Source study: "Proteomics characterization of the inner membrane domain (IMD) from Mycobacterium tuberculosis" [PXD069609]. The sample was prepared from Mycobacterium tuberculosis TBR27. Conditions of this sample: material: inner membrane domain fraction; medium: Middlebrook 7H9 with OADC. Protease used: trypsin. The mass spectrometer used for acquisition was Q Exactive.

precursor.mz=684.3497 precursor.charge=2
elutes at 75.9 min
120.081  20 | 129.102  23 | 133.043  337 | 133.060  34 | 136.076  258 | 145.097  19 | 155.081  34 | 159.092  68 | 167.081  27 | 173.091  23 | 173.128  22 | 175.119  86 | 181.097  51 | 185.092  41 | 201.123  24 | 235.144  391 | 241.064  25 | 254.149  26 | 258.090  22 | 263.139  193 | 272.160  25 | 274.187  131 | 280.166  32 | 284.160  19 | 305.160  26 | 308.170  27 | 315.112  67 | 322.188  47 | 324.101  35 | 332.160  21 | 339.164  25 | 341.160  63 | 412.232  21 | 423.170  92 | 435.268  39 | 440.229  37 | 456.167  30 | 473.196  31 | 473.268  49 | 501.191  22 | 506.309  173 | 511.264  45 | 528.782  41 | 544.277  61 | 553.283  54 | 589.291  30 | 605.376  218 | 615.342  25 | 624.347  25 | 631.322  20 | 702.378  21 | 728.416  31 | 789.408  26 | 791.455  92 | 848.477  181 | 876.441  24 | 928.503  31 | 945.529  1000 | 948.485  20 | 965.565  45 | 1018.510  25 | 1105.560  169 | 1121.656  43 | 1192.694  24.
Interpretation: VYC(+57.02)PGWVALFR, probability 99%
Error: -0.6 ppm
Share of listed intensity explained: 78%
Bond coverage: 9 of 10
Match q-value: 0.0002
Precursor neutral mass: 1366.685 Da
Order not shown by the fragments: V1-Y2
Labelled peaks:
  175.119 y1 +R
  322.188 y2 +F
  435.268 y3 +L
  506.309 y4 +A
  605.376 y5 +V
  791.455 y6 +W
  848.477 y7 +G
  945.529 y8 +P
  473.268 y8++
  1105.560 y9 +C(+57.02)
  553.283 y9++
  263.139 b2 +VY
  423.170 b3 +C(+57.02)
  305.160 y2-NH3
  928.503 y8-NH3
  235.144 a2
  155.081 PG internal
  258.090 C(+57.02)P internal
  315.112 C(+57.02)PG internal
  324.101 YC(+57.02) internal
  341.160 PGW internal
  440.229 PGWV internal
  501.191 C(+57.02)PGW internal
  511.264 PGWVA internal
  624.347 PGWVAL internal
  120.081 immonium F
  133.043 immonium C(cam)
  136.076 immonium Y
  159.092 immonium W
Probable co-eluting peptide: HIHVQLVNDLNGTTVAAASSIEADVR (4+, m/z 683.36): y2 274.187, y5 589.291, b5 615.342, y6 702.378, b6 728.416, y7 789.408, y8 876.441, y10 1018.510